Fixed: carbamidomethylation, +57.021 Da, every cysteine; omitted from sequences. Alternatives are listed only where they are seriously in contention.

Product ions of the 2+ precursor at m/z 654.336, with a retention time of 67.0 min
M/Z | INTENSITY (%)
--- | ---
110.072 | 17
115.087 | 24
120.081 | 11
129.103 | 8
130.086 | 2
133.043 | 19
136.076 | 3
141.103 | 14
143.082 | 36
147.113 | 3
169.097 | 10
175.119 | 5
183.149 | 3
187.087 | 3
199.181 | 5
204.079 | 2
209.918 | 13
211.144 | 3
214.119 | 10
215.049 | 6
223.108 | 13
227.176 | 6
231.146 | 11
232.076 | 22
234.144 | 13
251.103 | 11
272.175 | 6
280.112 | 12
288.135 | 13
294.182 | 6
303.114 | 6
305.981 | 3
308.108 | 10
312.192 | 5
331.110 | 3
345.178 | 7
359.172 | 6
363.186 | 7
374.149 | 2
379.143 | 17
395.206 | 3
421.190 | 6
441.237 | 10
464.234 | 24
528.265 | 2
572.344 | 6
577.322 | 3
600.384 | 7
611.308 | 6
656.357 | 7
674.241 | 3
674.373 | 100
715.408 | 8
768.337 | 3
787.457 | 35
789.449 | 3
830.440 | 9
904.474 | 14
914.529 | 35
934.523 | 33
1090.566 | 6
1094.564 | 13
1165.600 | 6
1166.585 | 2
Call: AAACFLPLTESK
How sure: 99%
Elemental formula: C58H94N14O18S
Calculated mass: 1306.6591 Da
Share of listed intensity explained: 65%
Cleavages seen: 10 of 11
Source protein: Diadenylate cyclase (dacA, Q18CK0)
Protein positions: 193-204
Peak assignments:
- 674.373: y6
- 143.082: b2
- 787.457: y7
- 934.523: y8
- 464.234: y4
- 115.087: a2
- 232.076: int AC
- 133.043: immonium C(cam)
- 379.143: int ACF
- 234.144: y2
- 1094.564: y9
- 280.112: int CF-CO
- 120.081: immonium F
- 308.108: int CF
- 441.237: int PLTE
- 214.119: b3
- 129.103: y1-H2O
- 656.357: y6-H2O
- 363.186: y3
- 345.178: y3-H2O
- 303.114: int AAC
- 421.190: int CFL
- 294.182: int PLT-H2O
- 1165.600: y10
- 312.192: int PLT
- 147.113: y1
- 211.144: int LP
- 183.149: int LP-CO
- 577.322: y5
- 130.086: y1-NH3
- 374.149: b4
- 528.265: int PLTES
- 204.079: int AC-CO

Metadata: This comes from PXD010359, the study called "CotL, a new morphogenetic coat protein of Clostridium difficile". The sample was sourced from Clostridioides difficile 630. Sample details: strain: 630; material: spores; extract: total spore proteins, urea 8 M. The digesting enzyme was trypsin. MS/MS on Q Exactive HF, fragmentation by HCD.